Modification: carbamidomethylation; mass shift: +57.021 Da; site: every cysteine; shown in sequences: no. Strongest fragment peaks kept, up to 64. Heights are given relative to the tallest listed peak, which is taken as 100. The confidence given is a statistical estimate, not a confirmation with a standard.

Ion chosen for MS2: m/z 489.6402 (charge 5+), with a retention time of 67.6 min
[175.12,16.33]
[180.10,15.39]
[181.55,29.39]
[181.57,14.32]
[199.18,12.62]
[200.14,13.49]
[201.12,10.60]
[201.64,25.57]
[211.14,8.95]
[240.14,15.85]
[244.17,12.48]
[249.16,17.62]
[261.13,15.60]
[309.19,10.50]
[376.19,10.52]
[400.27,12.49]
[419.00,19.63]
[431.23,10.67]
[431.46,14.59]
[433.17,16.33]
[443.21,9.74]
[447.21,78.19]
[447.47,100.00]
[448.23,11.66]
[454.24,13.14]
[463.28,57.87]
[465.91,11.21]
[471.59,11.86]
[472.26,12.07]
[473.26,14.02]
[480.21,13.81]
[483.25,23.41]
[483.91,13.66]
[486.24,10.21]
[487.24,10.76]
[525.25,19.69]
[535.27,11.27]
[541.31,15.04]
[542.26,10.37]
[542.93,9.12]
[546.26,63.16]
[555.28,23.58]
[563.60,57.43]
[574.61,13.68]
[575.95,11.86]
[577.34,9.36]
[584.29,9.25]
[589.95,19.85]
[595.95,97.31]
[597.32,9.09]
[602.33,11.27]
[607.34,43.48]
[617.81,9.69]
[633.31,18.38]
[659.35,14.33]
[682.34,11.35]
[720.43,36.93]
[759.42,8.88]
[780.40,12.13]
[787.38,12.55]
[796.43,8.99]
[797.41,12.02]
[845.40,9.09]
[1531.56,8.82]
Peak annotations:
  175.12 y1 +R
  201.64 y3(2+) +VK
  376.19 y6(2+) +M[Oxidation]SD
  486.24 y8(2+) +GY
  487.24 y12(3+)
  787.38 y14(2+) +GG
  525.25 y14(3+)
  563.60 y15(3+) +D
  595.95 y16(3+) +P
  261.13 b2 +IM[Oxidation]
  431.23 b4 +GL
  546.26 b5 +D
  659.35 b6 +L
  454.24 y8-CH4SO(2+)
  433.17 int M[Oxidation]GLD
Suggested sequence: IM[Oxidation]GLDLPDGGHLTHGYM[Oxidation]SDVKR, high
Matched intensity: 30% | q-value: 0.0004 | Protein: Serine hydroxymethyltransferase, mitochondrial (Shmt2, Q9CZN7) | Protein positions: 161-182

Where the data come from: This sample is of Mus musculus origin. Experimental condition: strain: immortalized bone-marrow-derived macrophages (iBMDM); material: cells; genotype: wild type; treatment: Pam3CSK4 priming then transfected Kdo2-lipid A (double stimulation); time: 6 h priming then 24 h transfection. The protease used was trypsin. The instrument in this experiment was LTQ Orbitrap Elite; ions were fragmented by HCD.